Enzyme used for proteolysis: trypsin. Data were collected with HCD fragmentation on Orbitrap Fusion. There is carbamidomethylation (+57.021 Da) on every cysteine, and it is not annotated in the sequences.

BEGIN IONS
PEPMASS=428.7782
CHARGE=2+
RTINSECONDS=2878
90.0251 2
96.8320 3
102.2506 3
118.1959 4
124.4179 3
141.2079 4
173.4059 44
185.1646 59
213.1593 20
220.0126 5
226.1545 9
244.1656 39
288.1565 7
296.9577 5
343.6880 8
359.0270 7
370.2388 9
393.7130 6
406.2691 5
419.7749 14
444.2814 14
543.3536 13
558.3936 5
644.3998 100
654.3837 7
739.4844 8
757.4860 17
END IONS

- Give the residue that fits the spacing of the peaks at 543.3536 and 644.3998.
  With a residue mass of 101.0477, threonine (T) matches the gap of 101.0462.

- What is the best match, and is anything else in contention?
  VLTVSLPK 99%

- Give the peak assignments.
  185.1646 (a2); 213.1593 (b2); 226.1545 (y2-H2O); 244.1656 (y2); 288.1565 (internal TVS); 370.2388 (y7-H2O++); 419.7749 (p-H2O++); 444.2814 (y4); 543.3536 (y5); 644.3998 (y6); 739.4844 (y7-H2O); 757.4860 (y7)

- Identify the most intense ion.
  The peak at m/z 644.3998 belongs to y6, i.e. the last 6 residues (TVSLPK), charge 1+.

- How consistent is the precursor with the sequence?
  Calc. m/z 428.7788, error -1.3 ppm.

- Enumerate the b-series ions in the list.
  b2.

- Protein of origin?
  FtsX-like permease family protein (FEAC_14960, A0A0D8FUV1), residues 564 to 571 (not unique: other genes encoding it, 1).